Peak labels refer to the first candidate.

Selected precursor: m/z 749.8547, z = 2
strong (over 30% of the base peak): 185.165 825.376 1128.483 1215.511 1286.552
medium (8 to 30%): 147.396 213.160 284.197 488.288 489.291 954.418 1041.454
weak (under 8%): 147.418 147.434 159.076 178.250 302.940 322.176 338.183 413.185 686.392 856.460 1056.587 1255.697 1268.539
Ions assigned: 338.183 (y2) | 825.376 (y7) | 954.418 (y8) | 1041.454 (y9) | 1128.483 (y10) | 1215.511 (y11) | 1286.552 (y12) | 213.160 (b2) | 284.197 (b3) | 1268.539 (y12-H2O) | 185.165 (a2) | 159.076 (int AS)
Peptide matches:
1. IVASSSEPSSSEYR: 99%
Formula: C62H99N17O26
Monoisotopic mass: 1497.6947 Da
Error: +0.1 ppm
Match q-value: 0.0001

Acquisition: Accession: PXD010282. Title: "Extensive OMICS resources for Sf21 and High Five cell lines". Organisms in this study: Spodoptera frugiperda and Trichoplusia ni. Sample details: strain: High Five; material: cells; extract: tryptic peptides, high pH reversed-phase prefractionated; method: MaxQuant Andromeda peak list, HCD FTMS. The protease used was trypsin. Multiply charged fragments may be listed at their singly charged m/z, since the data were charge-deconvoluted.